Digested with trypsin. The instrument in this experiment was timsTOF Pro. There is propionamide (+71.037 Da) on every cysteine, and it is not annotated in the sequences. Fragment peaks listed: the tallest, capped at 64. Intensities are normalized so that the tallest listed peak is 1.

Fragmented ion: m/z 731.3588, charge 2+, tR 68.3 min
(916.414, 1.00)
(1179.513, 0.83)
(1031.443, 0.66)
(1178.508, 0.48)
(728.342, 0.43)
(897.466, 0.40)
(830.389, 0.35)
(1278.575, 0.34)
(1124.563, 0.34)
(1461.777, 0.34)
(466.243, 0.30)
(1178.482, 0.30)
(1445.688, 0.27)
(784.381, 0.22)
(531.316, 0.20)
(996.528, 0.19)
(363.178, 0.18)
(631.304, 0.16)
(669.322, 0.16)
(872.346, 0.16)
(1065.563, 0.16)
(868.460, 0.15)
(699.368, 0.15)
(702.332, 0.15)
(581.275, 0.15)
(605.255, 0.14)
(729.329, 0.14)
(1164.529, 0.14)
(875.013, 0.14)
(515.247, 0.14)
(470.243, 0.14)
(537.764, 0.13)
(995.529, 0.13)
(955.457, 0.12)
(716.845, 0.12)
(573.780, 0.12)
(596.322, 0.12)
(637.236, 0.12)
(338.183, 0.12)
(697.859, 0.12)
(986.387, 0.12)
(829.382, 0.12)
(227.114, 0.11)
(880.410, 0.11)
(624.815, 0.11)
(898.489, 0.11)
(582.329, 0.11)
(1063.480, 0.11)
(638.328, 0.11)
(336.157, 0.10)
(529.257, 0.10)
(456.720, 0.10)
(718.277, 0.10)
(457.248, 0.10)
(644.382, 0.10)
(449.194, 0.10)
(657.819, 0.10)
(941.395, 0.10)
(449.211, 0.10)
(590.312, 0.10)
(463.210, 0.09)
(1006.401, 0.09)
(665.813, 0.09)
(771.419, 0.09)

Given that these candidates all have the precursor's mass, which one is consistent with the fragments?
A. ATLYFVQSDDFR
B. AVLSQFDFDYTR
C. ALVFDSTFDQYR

C: ALVFDSTFDQYR. Ion types: b and y; matched: 0 for A, 1 for B and 8 for C.

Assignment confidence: 0.99
Ions assigned: internal STF (336.157) | y2 (338.183) | y3-NH3 (449.211) | y3 (466.243) | y4 (581.275) | y5 (728.342) | y6 (829.382) | y7 (916.414) | y8 (1031.443) | y9 (1178.508)